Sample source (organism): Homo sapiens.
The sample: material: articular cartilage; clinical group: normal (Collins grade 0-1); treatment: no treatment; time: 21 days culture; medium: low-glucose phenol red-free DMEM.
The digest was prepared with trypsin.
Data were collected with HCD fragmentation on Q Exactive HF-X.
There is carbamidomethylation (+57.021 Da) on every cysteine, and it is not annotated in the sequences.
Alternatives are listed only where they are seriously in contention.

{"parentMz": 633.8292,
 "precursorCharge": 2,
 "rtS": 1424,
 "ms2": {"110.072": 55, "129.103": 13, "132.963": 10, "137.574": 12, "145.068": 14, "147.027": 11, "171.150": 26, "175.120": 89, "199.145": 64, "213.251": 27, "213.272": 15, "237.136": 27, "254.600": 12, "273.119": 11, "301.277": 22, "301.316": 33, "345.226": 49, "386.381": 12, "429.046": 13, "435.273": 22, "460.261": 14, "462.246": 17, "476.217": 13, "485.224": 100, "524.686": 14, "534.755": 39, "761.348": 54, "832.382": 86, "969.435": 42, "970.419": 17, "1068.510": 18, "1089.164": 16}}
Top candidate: VVVHAGEDDLGR, probability 99%
Mods: none; Elemental formula: C53H87N17O19; Bond coverage: 6 of 11; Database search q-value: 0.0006; From protein: Extracellular superoxide dismutase [Cu-Zn] (SOD3, P08294); Location: 178-189; Neutral mass: 1265.644 Da; Cleavage: one end was not made by the enzyme; Order not shown by the fragments: G6-D9, L10-G11
Peaks accounted for:
485.224: y9^2
175.120: y1
832.382: y8
199.145: b2
110.072: imm. H
761.348: y7
345.226: y3
969.435: y9
534.755: y10^2
237.136: int VH
171.150: a2
435.273: b4
1068.510: y10
476.217: y9-H2O^2